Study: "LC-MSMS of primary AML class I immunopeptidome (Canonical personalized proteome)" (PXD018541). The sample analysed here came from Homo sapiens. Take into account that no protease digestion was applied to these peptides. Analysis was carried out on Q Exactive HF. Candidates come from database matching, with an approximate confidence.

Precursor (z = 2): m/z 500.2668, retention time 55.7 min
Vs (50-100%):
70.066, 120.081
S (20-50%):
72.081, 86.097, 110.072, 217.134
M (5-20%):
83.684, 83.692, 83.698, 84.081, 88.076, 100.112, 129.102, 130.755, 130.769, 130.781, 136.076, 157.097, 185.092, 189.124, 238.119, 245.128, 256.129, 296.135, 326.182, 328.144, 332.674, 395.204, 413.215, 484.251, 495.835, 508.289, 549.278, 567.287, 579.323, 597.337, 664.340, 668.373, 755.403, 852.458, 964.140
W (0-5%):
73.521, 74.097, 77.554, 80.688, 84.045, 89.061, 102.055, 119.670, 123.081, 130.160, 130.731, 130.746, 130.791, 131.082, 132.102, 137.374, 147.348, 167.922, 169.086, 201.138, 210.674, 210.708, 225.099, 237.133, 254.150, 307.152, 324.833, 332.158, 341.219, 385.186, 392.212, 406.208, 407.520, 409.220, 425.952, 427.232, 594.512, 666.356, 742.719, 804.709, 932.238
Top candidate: FPSAIASHVA
ID confidence: 99%
Modified residues: none
Calculated mass: 998.5185 Da
Error: +0.5 ppm
Backbone bonds with an ion: 8 of 9
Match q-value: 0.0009
Source protein: Membrane protein MLC1 (MLC1, Q15049)
Residues: 240-249
Protein's organism: Homo sapiens
Neutral mass: 998.519 Da
Fragment matches:
70.066	P immonium
72.081	V immonium
86.097	L/I immonium
110.072	H immonium
120.081	F immonium
157.097	internal PS-CO
185.092	internal PS
189.124	y2
217.134	a2
225.099	internal SH
237.133	internal HV
238.119	internal PSA-H2O
245.128	b2
256.129	internal PSA
296.135	internal ASH
326.182	y3
332.158	b3
385.186	b4-H2O
395.204	y4-H2O
406.208	b8²⁺
409.220	internal IASH
413.215	y4
484.251	y5
579.323	y6-H2O
597.337	y6
668.373	y7
755.403	y8
852.458	y9